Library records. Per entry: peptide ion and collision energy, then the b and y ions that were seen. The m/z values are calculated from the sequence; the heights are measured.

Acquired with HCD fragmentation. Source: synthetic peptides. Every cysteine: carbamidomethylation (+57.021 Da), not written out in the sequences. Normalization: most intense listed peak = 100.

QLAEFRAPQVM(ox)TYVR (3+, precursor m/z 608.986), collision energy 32
> 792.404=100.0 [y_13^2]
> 692.364=55.3 [y_11^2]
> 756.885=29.8 [y_12^2]
> 538.298=25.5 [y_4]
> 685.334=22.3 [y_5]
> 784.402=20.2 [y_6]
> 175.119=17.0 [y_1]
> 618.830=11.7 [y_10^2]
> 848.946=11.7 [y_14^2]
> 242.150=10.6 [b_2]
> 437.251=10.6 [y_3]
> 505.260=7.4 [y_8^2]
> 1009.514=5.3 [y_8]
> 274.187=4.3 [y_2]
> 313.187=4.3 [b_3]
> 521.277=3.2 [b_9^2]
> 912.461=3.2 [y_7]
> 913.489=3.2 [b_8]
> 1080.551=3.2 [y_9]
> 343.171=2.1 [y_5^2]
> 392.705=2.1 [y_6^2]
> 442.230=1.1 [b_4]
> 816.436=1.1 [b_7]

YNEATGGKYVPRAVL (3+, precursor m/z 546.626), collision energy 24
> 680.883=100.0 [y_13^2]
> 737.904=79.0 [y_14^2]
> 555.361=56.0 [y_5]
> 616.362=36.0 [y_12^2]
> 580.843=31.0 [y_11^2]
> 278.114=27.0 [b_2]
> 530.319=12.0 [y_10^2]
> 817.493=9.0 [y_7]
> 407.156=8.0 [b_3]
> 654.430=6.0 [y_6]
> 278.184=5.0 [y_5^2]
> 132.102=4.0 [y_1]
> 753.889=4.0 [b_14^2]
> 542.259=3.0 [b_10^2]
> 984.442=3.0 [b_9]
> 478.193=2.0 [b_4]
> 492.725=2.0 [b_9^2]
> 501.808=2.0 [y_9^2]
> 821.379=2.0 [b_8]
> 473.298=1.0 [y_8^2]

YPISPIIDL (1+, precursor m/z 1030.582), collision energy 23
> 570.350=100.0 [y_5]
> 784.460=81.0 [b_7]
> 657.382=54.0 [y_6]
> 899.487=49.0 [b_8]
> 671.376=47.0 [b_6]
> 461.239=24.0 [b_4]
> 867.519=10.0 [y_8]
> 360.213=5.0 [y_3]
> 374.207=5.0 [b_3]
> 261.123=3.0 [b_2]
> 558.292=3.0 [b_5]
> 770.466=3.0 [y_7]

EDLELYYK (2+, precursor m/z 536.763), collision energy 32
> 310.176=100.0 [y_2]
> 586.324=86.0 [y_4]
> 473.239=77.0 [y_3]
> 715.366=76.0 [y_5]
> 147.113=51.0 [y_1]
> 828.450=29.0 [y_6]
> 245.077=26.0 [b_2]
> 358.161=10.0 [b_3]
> 943.477=10.0 [y_7]
> 487.203=2.0 [b_4]
> 414.729=1.0 [y_6^2]

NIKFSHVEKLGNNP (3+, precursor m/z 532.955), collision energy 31
> 116.071=100.0 [y_1]
> 685.365=43.0 [y_12^2]
> 741.907=31.0 [y_13^2]
> 684.375=29.0 [b_12^2]
> 741.397=22.0 [b_13^2]
> 364.198=18.0 [b_6^2]
> 228.134=17.0 [b_2]
> 727.389=14.0 [b_6]
> 621.317=12.0 [y_11^2]
> 478.253=10.0 [b_8^2]
> 771.400=10.0 [y_7]
> 598.843=9.0 [b_10^2]
> 627.354=8.0 [b_11^2]
> 870.468=7.0 [y_8]
> 230.114=6.0 [y_2]
> 547.783=6.0 [y_10^2]
> 955.500=6.0 [b_8]
> 344.156=5.0 [y_3]
> 590.330=5.0 [b_5]

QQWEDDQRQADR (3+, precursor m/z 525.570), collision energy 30
> 659.792=100.0 [y_10^2]
> 387.204=96.0 [y_6^2]
> 566.753=60.0 [y_9^2]
> 502.231=43.0 [y_8^2]
> 444.718=20.0 [y_7^2]
> 175.119=18.0 [y_1]
> 257.124=5.0 [b_2]
> 723.821=5.0 [y_11^2]
> 323.175=4.0 [y_5^2]
> 489.242=4.0 [y_4]
> 361.183=2.0 [y_3]

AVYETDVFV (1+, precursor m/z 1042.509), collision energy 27
> 679.293=100.0 [b_6]
> 778.362=60.0 [b_7]
> 463.219=38.0 [b_4]
> 564.266=16.0 [b_5]
> 334.176=15.0 [b_3]
> 925.430=15.0 [b_8]
> 265.155=8.0 [y_2]

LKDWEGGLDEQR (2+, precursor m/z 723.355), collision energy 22
> 1204.523=100.0 [y_10]
> 774.374=81.0 [y_7]
> 1089.496=49.0 [y_9]
> 242.186=46.0 [b_2]
> 903.417=44.0 [y_8]
> 666.813=41.0 [y_11^2]
> 672.335=39.0 [b_5]
> 357.213=34.0 [b_3]
> 432.220=27.0 [y_3]
> 1014.489=25.0 [b_9]
> 303.178=22.0 [y_2]
> 1143.532=16.0 [b_10]
> 543.293=13.0 [b_4]
> 547.247=13.0 [y_4]
> 717.353=13.0 [y_6]
> 899.462=8.0 [b_8]
> 660.331=7.0 [y_5]
> 729.357=6.0 [b_6]
> 175.119=4.0 [y_1]
> 786.378=3.0 [b_7]
> 1271.590=3.0 [b_11]

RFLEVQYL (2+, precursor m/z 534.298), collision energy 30
> 773.430=100.0 [b_6]
> 645.372=33.0 [b_5]
> 295.165=32.0 [y_2]
> 546.303=32.0 [b_4]
> 936.494=18.0 [b_7]
> 132.102=14.0 [y_1]
> 323.190=5.0 [b_5^2]
> 387.219=3.0 [b_6^2]
> 417.261=3.0 [b_3]
> 468.751=2.0 [b_7^2]
> 273.655=1.0 [b_4^2]